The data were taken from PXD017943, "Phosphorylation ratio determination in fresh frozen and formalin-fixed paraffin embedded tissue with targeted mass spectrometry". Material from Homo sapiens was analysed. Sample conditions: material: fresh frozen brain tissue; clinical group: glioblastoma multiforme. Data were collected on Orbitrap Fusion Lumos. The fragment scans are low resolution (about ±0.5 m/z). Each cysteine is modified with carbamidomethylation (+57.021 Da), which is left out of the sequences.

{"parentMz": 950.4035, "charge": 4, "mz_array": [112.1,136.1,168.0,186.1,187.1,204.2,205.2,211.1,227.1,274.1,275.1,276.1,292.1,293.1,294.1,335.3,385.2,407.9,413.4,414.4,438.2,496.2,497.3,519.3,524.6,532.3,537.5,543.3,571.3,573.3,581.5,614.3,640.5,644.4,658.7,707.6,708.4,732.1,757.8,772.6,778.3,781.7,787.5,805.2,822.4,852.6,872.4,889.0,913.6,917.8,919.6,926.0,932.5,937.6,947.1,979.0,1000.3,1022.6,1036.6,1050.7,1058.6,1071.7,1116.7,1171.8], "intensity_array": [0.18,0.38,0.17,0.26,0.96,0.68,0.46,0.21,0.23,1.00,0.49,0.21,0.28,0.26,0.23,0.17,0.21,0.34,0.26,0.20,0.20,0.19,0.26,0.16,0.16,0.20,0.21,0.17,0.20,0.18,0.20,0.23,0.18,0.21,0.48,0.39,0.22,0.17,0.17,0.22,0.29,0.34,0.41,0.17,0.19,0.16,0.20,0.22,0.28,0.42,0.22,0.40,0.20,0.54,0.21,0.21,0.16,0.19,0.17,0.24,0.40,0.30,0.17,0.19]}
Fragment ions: nothing assigned
ID: no reliable match
Neutral mass: 3797.585 Da